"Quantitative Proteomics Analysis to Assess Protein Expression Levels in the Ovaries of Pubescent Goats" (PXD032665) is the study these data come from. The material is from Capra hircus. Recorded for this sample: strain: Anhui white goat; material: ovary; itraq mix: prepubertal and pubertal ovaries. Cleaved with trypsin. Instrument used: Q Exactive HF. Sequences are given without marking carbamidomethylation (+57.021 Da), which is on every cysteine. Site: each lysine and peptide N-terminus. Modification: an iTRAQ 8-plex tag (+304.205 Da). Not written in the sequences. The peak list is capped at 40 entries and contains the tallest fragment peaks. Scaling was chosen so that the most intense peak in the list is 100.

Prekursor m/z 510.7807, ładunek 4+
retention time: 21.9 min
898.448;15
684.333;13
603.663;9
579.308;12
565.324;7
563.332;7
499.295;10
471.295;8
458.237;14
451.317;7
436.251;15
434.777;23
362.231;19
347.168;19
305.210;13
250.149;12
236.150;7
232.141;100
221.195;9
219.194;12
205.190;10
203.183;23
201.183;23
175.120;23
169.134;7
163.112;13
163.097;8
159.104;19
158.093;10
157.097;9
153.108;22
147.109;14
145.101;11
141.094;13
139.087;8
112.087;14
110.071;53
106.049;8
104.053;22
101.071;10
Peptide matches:
#1 MKQEPVRTDDGR 0.99
Chemical formula: C71[13C]14H146N26[15N]2O27S; Calculated monoisotopic mass: 2039.1043 Da; Mass error: -5.2 ppm; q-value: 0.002; Residues whose order the peaks leave open: Q3-E4, P5-D9
Identified fragments: 232.141 y2, 175.120 y1, 434.777 b2++, 104.053 imm. M, 347.168 y3, 898.448 y8-NH3, 436.251 b1, 458.237 y8++, 112.087 imm. R-NH3, 684.333 int(PVRTDD), 101.071 imm. Q, 158.093 y1-NH3, 603.663 b10+++, 565.324 b9+++, 563.332 b4++